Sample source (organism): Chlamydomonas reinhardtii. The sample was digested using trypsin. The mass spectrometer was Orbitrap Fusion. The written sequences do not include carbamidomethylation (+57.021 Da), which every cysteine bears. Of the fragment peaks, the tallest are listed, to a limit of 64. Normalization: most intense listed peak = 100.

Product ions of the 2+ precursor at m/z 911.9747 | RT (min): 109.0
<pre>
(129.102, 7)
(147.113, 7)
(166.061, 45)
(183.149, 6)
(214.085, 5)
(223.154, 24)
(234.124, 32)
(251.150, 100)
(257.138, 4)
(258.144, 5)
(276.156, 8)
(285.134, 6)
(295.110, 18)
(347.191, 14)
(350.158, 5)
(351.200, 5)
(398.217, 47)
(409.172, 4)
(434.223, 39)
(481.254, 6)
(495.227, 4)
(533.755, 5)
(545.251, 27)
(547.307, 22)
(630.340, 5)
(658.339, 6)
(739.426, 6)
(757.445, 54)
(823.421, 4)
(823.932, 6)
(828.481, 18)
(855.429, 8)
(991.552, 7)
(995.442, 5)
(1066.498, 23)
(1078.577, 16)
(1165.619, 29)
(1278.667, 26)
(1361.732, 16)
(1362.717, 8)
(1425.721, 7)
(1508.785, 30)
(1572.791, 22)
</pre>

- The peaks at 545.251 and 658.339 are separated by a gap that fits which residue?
  With a residue mass of 113.084, leucine or isoleucine (L/I) matches the gap of 113.088.

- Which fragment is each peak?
  - y1, 147.11
- y2, 276.16
- y3, 347.19
- y4, 434.22
- y5, 547.31
- y7, 757.45
- y8, 828.48
- y9, 991.55
- y10, 1078.58
- y11, 1165.62
- y13, 1425.72
- y14, 1572.79
- y15++, 855.43
- b2, 251.15
- b3, 398.22
- b4, 545.25
- b5, 658.34
- b9, 1066.50
- b9++, 533.76
- y1-H2O, 129.10
- y2-H2O, 258.14
- y7-H2O, 739.43
- y13-CH4SO, 1361.73
- b4-CH4SO, 481.25
- a2, 223.15
- a5, 630.34
- int. HF-CO, 257.14
- int. HF, 285.13
- int. FM[Oxidation], 295.11
- int. SSYA, 409.17
- int. FM[Oxidation]LS, 495.23

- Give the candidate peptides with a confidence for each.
  IHFM[Oxidation]LSSYAPIISAEK (99%)

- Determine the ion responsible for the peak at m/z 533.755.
  Ion: b9++. m/z: 533.755. Corresponds to the first 9 residues (IHFMLSSYA), charge 2+.

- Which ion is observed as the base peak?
  The peak at m/z 251.150 is b2: the first 2 residues (IH), charge 1+.

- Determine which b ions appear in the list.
  b2, b3, b4, b5 and b9.

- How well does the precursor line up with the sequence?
  +0.7 ppm, based on a calculated m/z of 911.9740.